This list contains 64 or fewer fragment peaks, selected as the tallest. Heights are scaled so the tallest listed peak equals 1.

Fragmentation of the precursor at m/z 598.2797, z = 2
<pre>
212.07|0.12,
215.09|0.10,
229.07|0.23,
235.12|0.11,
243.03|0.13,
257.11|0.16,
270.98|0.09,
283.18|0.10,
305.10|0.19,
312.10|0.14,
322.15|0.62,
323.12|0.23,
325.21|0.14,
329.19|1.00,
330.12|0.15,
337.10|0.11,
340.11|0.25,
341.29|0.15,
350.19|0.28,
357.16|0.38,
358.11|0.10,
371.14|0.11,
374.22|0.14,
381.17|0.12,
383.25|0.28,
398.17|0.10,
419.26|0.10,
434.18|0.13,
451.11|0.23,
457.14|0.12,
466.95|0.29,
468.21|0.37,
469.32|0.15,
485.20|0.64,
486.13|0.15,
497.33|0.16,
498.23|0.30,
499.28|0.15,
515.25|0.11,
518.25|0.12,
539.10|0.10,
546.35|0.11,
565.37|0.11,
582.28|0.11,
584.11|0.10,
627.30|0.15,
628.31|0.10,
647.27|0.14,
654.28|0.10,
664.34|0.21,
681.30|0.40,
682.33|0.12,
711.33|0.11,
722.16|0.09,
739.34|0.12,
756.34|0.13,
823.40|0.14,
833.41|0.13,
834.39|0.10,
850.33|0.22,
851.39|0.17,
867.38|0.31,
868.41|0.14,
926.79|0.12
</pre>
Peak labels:
y3 515.25
y5 711.33
b2 229.07
b3 357.16
b4 485.20
b5 582.28
b6 681.30
b7 867.38
y3-NH3 498.23
b2-NH3 212.07
b3-NH3 340.11
b4-NH3 468.21
b7-NH3 850.33
a3 or y2 329.19
b3 iso1 358.11
b4-NH3 iso1 469.32
b4 iso1 486.13
b6 iso1 682.33
b7 iso1 868.41
Top hit: NNQQPVWYF (confidence 0.99)
Modified residues: none
Molecular formula: C57H74N14O15
Theoretical neutral mass: 1194.5458 Da
Explained intensity: 43%
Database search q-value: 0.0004
Order taken from the database: Y8-F9

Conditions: The specimen is from Arabidopsis thaliana. Sample details: genotype: DCS6 overexpression (YFP tag); treatment: immunoprecipitation bait DCS6 (YFP tag). enzyme=trypsin. Instrument: Orbitrap Fusion, HCD. Fragment masses are of low resolution, good to about 0.5 m/z.